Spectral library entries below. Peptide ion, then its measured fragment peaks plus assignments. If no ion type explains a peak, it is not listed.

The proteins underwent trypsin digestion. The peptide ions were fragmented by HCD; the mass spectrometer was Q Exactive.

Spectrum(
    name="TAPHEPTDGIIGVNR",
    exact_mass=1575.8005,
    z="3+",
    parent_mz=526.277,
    peakList=[(110.072, 25, "H immonium"), (143.119, 32, "int GI-CO"), (145.098, 153, "a2"), (171.113, 35, "int GI"), (173.093, 80, "b2"), (175.120, 91, "y1"), (235.120, 108, "int PH"), (272.137, 50, "y2-NH3"), (279.673, 141, "y5 2+"), (289.163, 44, "y2"), (364.163, 75, "int PHE"), (388.232, 117, "y3"), (428.228, 30, "y4-NH3"), (444.698, 42, "b9-H2O 2+"), (445.254, 999, "y4"), (453.703, 51, "b9 2+"), (508.254, 27, "a5"), (536.248, 136, "b5"), (558.338, 757, "y5"), (633.297, 60, "b6"), (671.422, 22, "y6"), (677.291, 41, "int PHEPTD"), (702.869, 62, "y13 2+"), (728.446, 44, "y7"), (843.474, 31, "y8"), (849.377, 24, "b8"), (878.404, 22, "a9"), (888.387, 72, "b9-H2O"), (906.399, 465, "b9"), (991.490, 39, "a10"), (1001.471, 37, "b10-H2O"), (1019.484, 295, "b10"), (1041.571, 52, "y10")]
)
Confidence in the match: 99%